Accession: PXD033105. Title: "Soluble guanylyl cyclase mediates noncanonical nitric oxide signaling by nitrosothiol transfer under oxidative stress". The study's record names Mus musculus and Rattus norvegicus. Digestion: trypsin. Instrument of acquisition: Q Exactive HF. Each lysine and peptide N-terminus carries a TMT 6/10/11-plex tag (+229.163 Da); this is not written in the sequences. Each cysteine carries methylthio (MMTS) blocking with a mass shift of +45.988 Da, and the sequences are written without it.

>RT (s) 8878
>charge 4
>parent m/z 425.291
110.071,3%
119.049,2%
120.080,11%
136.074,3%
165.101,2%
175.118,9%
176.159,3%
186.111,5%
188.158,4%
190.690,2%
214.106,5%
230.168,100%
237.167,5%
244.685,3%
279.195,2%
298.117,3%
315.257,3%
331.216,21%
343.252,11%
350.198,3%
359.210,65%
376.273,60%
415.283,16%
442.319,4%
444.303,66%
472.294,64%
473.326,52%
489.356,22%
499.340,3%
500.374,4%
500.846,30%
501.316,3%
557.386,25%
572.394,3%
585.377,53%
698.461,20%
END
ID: ELILLGKPK
Estimated confidence: 99%
PTMs: only the fixed ones
Molecular formula: C72[13C]12H147N14[15N]3O18
Matched intensity: 83%
Bond coverage: 7 of 8
Neutral mass: 1697.135 Da
Explained peaks: 230.168 [intact tag]; 237.167 [y2 2+]; 331.216 [a1]; 359.210 [b1]; 376.273 [y1]; 415.283 [internal GK]; 444.303 [y4 2+]; 472.294 [b2]; 473.326 [y2]; 500.846 [y5 2+]; 557.386 [y6 2+]; 585.377 [b3]; 698.461 [b4]